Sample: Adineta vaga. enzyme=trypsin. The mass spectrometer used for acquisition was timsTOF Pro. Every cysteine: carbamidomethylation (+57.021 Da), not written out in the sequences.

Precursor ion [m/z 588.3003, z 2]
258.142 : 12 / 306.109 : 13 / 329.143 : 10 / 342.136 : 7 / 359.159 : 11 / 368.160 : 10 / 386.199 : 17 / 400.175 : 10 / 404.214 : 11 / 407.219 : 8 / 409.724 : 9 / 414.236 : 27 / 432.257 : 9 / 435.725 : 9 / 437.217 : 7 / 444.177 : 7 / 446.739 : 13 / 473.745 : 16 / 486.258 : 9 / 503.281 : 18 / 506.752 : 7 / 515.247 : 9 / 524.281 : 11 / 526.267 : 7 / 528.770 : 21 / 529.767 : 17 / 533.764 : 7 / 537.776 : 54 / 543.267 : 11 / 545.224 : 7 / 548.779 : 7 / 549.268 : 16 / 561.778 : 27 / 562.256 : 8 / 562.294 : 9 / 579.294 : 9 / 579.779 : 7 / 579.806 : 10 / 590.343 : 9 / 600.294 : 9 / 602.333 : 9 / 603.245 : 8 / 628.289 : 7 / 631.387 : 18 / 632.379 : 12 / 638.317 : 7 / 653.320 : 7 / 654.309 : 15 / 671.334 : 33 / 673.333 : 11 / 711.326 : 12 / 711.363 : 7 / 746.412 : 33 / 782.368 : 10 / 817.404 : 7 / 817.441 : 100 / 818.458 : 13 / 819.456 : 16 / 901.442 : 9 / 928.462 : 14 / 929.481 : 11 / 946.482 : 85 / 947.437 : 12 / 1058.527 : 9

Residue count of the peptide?
Residue count: 10.

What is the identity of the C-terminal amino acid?
Lysine, written K.

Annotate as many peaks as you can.
ion	m/z
y3	404.214
y4	503.281
y5	631.387
y6	746.412
y7	817.441
y8	946.482
y8²⁺	473.745
y9²⁺	537.776
b3	359.159
b5	545.224
b9²⁺	515.247
y2-H2O	258.142
y3-H2O	386.199
y4-NH3	486.258
y8-H2O	928.462
y9-H2O²⁺	528.770
b3-NH3	342.136
precursor-H2O²⁺	579.294
precursor-NH3²⁺	579.779
int QEA	329.143
int ADKV	414.236

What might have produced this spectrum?
* TQEADKVQEK (99%)

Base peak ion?
That peak, m/z 817.441, is y7: the last 7 residues (ADKVQEK), charge 1+.